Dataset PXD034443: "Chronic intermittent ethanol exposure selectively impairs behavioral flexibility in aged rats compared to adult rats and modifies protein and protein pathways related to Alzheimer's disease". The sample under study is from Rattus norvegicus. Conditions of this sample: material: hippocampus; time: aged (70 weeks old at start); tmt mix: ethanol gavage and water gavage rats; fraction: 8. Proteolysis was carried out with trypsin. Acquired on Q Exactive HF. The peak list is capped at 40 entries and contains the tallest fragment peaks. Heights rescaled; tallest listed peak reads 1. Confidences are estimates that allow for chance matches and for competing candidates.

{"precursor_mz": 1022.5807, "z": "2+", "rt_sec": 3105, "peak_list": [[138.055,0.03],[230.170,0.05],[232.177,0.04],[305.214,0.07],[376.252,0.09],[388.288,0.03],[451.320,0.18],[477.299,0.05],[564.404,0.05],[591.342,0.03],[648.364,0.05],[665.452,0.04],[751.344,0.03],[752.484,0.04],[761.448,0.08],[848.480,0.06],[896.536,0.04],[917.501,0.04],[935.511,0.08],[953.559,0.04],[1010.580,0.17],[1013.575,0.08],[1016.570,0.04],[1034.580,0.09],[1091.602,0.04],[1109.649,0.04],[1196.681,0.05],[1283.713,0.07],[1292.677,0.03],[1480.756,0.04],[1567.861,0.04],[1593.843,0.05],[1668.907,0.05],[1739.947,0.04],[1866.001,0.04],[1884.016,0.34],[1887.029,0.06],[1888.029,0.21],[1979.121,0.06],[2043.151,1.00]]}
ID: (tmtpro)-ATGGGLSSVGGGSSTIK(tmtpro), probability 0.99
Modified residues: a TMTpro tag on the N-terminus and a TMTpro tag on K17
Molecular formula: C74[13C]14H152N20[15N]4O30
Intensity explained: 47%
Bonds covered: 14 of 16
Source protein: Keratin, type II cytoskeletal 6B (KRT6B, P04259)
Protein's organism: Homo sapiens
Measured neutral mass: 2043.147 Da
Matched peaks:
m/z 305.214: tag ion
m/z 376.252: b1
m/z 451.320: y1
m/z 477.299: b2
m/z 564.404: y2
m/z 591.342: b4
m/z 648.364: b5
m/z 665.452: y3
m/z 752.484: y4
m/z 761.448: b6
m/z 848.480: b7
m/z 896.536: y6
m/z 917.501: b8-18
m/z 935.511: b8
m/z 953.559: y7
m/z 1010.580: y8
m/z 1013.575: precursor-18^2
m/z 1016.570: b9-18
m/z 1034.580: b9
m/z 1091.602: b10
m/z 1109.649: y9
m/z 1196.681: y10
m/z 1283.713: y11
m/z 1292.677: b13
m/z 1480.756: b15
m/z 1567.861: y15
m/z 1593.843: b16
m/z 1668.907: y16